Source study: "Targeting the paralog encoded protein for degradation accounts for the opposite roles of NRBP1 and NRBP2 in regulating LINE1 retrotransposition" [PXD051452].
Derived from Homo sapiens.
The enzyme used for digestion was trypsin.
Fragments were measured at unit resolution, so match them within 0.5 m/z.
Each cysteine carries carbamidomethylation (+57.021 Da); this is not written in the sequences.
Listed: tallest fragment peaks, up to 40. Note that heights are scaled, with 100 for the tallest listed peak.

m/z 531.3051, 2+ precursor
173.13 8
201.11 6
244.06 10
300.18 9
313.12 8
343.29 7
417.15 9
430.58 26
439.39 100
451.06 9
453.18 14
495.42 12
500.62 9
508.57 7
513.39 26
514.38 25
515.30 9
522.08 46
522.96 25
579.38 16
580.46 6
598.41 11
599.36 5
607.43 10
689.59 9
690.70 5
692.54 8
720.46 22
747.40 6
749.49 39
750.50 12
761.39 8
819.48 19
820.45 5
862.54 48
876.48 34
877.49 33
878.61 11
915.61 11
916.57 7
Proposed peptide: AIQGLTM[+15.9949]ALK
How sure: very strong, 99%
Modifications: oxidation on M7; Elemental formula: C46H84N12O14S; Mass error: +0.5 ppm; Bond coverage: 5 of 9; Source protein: CDK5 regulatory subunit-associated protein 2 (CDK5RAP2, Q96SN8); Location: 319-328; Stretches of unproven order: A1-I2, T6-L9
Assignments: y5 579.38, y6 +L 692.54, y7 +G 749.49, y8 +Q 877.49, y8 2+ 439.39, b3 +AIQ 313.12, b9 915.61, p-H2O 2+ 522.08, y5 iso1 580.46, y7 iso1 750.50, y8 iso1 878.61, b9 iso1 916.57